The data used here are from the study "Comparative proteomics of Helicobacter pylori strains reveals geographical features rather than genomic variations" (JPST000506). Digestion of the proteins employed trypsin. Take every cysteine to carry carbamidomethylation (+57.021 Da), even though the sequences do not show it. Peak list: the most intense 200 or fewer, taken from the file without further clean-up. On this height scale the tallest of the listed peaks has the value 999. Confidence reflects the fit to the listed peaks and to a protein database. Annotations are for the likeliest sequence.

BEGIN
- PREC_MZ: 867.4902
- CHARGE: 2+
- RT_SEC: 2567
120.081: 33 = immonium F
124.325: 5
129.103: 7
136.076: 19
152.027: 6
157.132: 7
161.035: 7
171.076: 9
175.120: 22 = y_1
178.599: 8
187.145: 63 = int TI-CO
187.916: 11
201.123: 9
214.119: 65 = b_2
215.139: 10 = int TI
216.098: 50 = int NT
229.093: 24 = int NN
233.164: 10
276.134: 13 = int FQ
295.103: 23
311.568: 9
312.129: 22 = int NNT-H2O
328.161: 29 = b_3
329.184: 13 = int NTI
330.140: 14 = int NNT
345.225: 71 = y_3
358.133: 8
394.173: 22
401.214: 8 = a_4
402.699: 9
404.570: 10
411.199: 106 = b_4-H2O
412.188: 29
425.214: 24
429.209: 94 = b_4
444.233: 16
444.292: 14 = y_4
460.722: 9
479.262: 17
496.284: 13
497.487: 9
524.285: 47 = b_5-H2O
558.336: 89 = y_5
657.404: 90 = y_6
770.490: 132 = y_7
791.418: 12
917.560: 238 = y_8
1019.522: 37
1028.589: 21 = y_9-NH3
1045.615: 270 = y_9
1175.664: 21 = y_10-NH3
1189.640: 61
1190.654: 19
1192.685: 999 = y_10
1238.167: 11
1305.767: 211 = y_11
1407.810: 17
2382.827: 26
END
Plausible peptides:
1. VNNTIFQFLVNVGIR - secure, 99%
Monoisotopic mass: 1732.9624 Da
Mass error: +2.0 ppm
Bonds covered: 12 of 14
Measured neutral mass: 1732.966 Da